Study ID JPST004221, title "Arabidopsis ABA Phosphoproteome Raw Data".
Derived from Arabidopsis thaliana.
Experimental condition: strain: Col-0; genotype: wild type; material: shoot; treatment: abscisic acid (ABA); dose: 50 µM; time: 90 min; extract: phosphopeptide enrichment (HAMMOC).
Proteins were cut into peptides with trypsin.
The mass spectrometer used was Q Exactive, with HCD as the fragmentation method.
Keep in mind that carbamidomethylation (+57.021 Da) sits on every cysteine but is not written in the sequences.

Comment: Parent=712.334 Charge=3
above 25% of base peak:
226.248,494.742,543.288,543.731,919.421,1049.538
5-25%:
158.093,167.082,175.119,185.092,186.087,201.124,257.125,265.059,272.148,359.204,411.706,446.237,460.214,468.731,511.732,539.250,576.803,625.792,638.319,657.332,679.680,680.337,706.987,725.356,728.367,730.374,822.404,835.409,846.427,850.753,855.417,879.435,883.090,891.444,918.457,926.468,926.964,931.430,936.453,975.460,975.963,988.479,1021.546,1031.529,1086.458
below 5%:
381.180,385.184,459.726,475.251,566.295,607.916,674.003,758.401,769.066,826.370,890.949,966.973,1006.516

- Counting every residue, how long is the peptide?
  20 residues long.

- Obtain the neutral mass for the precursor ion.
  It is 2133.980 Da, since (m/z − 1.00728) × 3 gives that value.

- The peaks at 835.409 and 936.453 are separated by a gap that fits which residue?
  They sit 101.044 apart, and that matches threonine (T) (residue mass 101.048).

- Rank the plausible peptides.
  - NAAQVVHDTLPS[Phospho]PSVSASM[Oxidation]K, near certain, 99%

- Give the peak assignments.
  a(2) 158.09
internal-PS-H2O 167.08
internal-PS 185.09
b(2) 186.09
b(3) 257.13
internal-PS[Phospho] 265.06
y(3) 381.18
b(4) 385.18
y(8)²⁺ 411.71
b(9)-H2O²⁺ 459.73
b(9)-NH3²⁺ 460.21
b(9)²⁺ 468.73
y(5)-CH4SO 475.25
y(10)-H3PO4²⁺ 494.74
y(10)-CH4SO²⁺ 511.73
y(5) 539.25
y(10)²⁺ 543.73
b(6)-NH3 566.30
y(6) 638.32
precursor-H3PO4³⁺ 679.68
y(7) 725.36
y(8)-CH4SO 758.40
y(8) 822.40
y(15)²⁺ 826.37
b(8) 835.41
y(17)-H3PO4²⁺ 890.95
y(17)-H3PO4²⁺ isotope 891.44
b(9)-NH3 919.42
y(18)-H3PO4²⁺ 926.47
y(18)-H3PO4²⁺ isotope 926.96
y(17)-NH3²⁺ 931.43
b(9) 936.45
y(18)²⁺ 975.46
y(18)²⁺ isotope 975.96
y(10)-H3PO4 988.48
a(10) 1021.55
b(10)-H2O 1031.53
b(10) 1049.54
y(10) 1086.46

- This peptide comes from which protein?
  Protein EMSY-LIKE 4 (EML4, Q08A72), residues 136 to 155 (not unique: other genes encoding it, 3).

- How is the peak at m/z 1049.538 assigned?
  mz=1049.538; ion=b(10); description=the first 10 residues (NAAQVVHDTL), charge 1+